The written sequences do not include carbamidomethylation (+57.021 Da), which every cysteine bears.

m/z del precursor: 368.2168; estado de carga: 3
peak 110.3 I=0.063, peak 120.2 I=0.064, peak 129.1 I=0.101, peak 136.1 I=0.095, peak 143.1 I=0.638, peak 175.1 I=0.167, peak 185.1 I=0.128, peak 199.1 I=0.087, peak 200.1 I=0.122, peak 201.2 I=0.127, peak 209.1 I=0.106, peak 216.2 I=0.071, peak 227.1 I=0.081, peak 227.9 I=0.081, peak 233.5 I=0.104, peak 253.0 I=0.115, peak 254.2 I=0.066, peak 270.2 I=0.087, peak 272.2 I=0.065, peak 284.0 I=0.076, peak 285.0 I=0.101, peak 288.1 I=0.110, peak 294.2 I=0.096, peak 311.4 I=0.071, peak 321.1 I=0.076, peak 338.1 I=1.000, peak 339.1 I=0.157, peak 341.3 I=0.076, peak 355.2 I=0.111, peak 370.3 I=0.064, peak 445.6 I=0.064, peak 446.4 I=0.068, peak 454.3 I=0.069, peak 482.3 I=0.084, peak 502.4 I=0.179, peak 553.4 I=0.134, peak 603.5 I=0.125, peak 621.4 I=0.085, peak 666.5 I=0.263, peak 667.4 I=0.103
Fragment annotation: 175.1 (y1 +R), 338.1 (y2 +Y), 227.1 (y3^2 +D), 621.4 (y5 +PA), 311.4 (y5^2), 445.6 (y7^2 +RI), 502.4 (y8^2 +L), 482.3 (b4), 321.1 (y2-NH3), 341.3 (a3), 185.1 (a2 or b3^2), 136.1 (immonium Y)
Sequence: VLRIPADYR, 99%
Molecular formula: C50H83N15O13 | Calculated mass: 1101.6295 Da | Mass error: -0.8 ppm | Matched intensity: 38% | Cleavages seen: 6 of 8 | Precursor neutral mass: 1101.629 Da

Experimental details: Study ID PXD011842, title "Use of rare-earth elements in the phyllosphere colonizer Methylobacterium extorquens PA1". The sample comes from Methylorubrum extorquens PA1. Recorded for this sample: strain: PA1; material: bacterial cells. Proteins were subjected to digestion with trypsin. The peptide ions were fragmented by HCD; the mass spectrometer was Orbitrap Fusion. Fragments were measured at unit resolution, so match them within 0.5 m/z.